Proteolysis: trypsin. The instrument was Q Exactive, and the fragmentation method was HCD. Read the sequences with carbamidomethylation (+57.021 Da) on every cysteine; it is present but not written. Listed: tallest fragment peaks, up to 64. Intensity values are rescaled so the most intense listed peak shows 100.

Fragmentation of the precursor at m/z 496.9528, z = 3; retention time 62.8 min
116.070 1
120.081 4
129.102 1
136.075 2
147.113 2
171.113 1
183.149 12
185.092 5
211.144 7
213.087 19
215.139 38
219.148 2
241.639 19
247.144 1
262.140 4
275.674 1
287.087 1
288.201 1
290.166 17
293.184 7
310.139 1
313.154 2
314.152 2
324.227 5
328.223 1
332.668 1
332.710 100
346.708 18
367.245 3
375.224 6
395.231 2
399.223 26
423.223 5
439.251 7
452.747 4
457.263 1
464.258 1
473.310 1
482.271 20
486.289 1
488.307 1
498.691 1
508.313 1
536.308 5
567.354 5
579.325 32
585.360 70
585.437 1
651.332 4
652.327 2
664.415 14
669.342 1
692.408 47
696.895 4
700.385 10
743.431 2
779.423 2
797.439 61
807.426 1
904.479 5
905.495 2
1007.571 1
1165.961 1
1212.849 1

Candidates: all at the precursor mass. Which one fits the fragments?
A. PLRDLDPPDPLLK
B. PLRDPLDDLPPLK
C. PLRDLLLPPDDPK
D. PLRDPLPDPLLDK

D; PLRDPLPDPLLDK.

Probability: 99%
Ion assignments:
  147.113 y1
  262.140 y2
  375.224 y3
  488.307 y4
  585.360 y5
  293.184 y5^2+
  700.385 y6
  797.439 y7
  399.223 y7^2+
  1007.571 y9
  211.144 b2
  367.245 b3
  482.271 b4
  241.639 b4^2+
  579.325 b5
  290.166 b5^2+
  692.408 b6
  346.708 b6^2+
  395.231 b7^2+
  904.479 b8
  452.747 b8^2+
  129.102 y1-18
  567.354 y5-18
  779.423 y7-18
  464.258 b4-18
  183.149 a2
  664.415 a6
  185.092 int DP-28
  213.087 int DP
  310.139 int PDP
  324.227 int PLL
  423.223 int DPLP
  439.251 int DPLL
  536.308 int PDPLL
  651.332 int PDPLLD